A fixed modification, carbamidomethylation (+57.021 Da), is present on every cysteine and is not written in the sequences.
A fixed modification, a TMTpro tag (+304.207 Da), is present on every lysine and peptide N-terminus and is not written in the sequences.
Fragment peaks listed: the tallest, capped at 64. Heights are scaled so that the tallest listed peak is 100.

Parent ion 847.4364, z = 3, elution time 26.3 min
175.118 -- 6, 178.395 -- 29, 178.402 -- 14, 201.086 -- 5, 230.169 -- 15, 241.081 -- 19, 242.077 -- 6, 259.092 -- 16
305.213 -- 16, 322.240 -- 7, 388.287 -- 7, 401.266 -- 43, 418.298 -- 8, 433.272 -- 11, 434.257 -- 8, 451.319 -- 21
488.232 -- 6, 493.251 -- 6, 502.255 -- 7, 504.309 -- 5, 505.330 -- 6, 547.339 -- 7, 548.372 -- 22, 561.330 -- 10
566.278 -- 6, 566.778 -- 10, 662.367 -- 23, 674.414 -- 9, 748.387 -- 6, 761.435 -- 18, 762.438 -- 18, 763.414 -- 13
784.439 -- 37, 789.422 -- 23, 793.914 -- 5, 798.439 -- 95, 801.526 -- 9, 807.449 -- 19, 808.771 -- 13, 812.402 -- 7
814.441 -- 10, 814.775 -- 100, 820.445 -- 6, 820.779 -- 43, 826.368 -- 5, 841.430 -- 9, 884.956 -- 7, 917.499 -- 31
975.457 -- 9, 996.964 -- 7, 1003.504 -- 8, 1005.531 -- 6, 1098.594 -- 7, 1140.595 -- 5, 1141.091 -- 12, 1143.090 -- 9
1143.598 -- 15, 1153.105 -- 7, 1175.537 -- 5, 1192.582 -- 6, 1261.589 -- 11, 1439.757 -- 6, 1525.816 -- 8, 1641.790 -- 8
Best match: QAGIGGEPAAAGAGCS[Phospho]PRPK
Certainty: probable, 90%
Elemental formula: C92[13C]14H177N28[15N]4O35PS
Theoretical neutral mass: 2539.2864 Da
Error: +0.4 ppm
Matched intensity: 36%
Cleavages seen: 8 of 19
From protein: Male-specific lethal 1 homolog (MSL1, Q68DK7)
Position in protein: 111-130
Peak identities: 451.319 = y1, 548.372 = y2, 801.526 = y4, 401.266 = y4^2, 812.402 = y13^2, 433.272 = b1, 504.309 = b2, 561.330 = b3, 674.414 = b4, 917.499 = b7, 996.964 = b18^2, 1525.816 = y13-H3PO4, 763.414 = y13-H3PO4^2, 884.956 = y16-H3PO4^2, 1005.531 = y19-H3PO4^2, 1641.790 = b16-H3PO4, 814.775 = precursor-H3PO4^3, 841.430 = precursor-H2O^3, 305.213 = intact tag

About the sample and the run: The origin of the sample is Homo sapiens. Recorded for this sample: extract: phosphopeptide enrichment (Fe-NTA). The peptides come from proteins digested with trypsin. Which instrument and fragmentation? Orbitrap Fusion Lumos and HCD.